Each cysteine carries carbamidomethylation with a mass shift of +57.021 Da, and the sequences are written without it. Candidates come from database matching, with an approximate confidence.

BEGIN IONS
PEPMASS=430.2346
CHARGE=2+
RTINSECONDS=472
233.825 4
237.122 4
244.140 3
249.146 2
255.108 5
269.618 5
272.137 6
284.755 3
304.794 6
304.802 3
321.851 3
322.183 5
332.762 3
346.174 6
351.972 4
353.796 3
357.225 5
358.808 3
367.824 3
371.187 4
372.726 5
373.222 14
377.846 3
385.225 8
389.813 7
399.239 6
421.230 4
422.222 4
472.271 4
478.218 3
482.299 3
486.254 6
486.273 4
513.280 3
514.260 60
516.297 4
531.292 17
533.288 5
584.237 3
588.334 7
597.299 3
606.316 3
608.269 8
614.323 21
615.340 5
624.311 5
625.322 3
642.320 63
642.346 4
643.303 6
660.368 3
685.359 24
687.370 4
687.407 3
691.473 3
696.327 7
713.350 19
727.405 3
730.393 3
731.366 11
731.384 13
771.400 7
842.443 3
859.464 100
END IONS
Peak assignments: 588.33 (y5+), 372.73 (y6++), 272.14 (b2+), 385.23 (b3+), 514.26 (b4+), 642.32 (b5+), 713.35 (b6+), 727.41 (y6-NH3+), 255.11 (b2-NH3+), 624.31 (b5-H2O+), 696.33 (b6-NH3+), 244.14 (a2+), 357.23 (a3+), 614.32 (a5+), 685.36 (a6+), 421.23 (precursor-H2O++), 859.46 (precursor+)
Top hit: DRIEQAK - low, 50% / DRLEQAK - low, 50%

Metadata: Source species: Caulobacter vibrioides NA1000. Experimental condition: strain: NA1000; medium: PYE. Protease used: trypsin. The mass spectrometer used for acquisition was timsTOF Pro.